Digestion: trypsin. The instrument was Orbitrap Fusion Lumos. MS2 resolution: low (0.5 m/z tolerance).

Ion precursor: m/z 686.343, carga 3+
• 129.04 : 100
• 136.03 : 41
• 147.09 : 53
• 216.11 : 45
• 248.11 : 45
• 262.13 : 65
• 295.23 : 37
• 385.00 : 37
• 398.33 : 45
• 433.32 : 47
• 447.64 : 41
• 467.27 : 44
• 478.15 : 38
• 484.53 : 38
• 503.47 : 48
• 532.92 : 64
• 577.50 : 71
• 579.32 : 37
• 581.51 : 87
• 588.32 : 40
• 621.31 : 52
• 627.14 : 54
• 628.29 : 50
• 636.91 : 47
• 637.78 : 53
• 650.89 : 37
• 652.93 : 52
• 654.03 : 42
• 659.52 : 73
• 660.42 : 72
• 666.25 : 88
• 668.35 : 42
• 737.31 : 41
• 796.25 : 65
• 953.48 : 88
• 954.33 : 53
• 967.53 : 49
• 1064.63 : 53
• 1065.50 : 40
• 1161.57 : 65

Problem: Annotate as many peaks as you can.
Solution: 147.09 = y1, 248.11 = y2, 478.15 = y4, 579.32 = y5, 666.25 = y6, 737.31 = y7, 953.48 = y9, 659.52 = y13 2+, 503.47 = b9 2+, 637.78 = b18 3+, 129.04 = y1-H2O, 954.33 = y9 isotope

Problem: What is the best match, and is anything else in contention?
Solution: LPHS[Phospho]PKPPAVSEASTTETK (high)

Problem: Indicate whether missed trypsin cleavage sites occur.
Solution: No, none.

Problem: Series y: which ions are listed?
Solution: y1, y2, y4, y5, y6, y7, y9 and y13.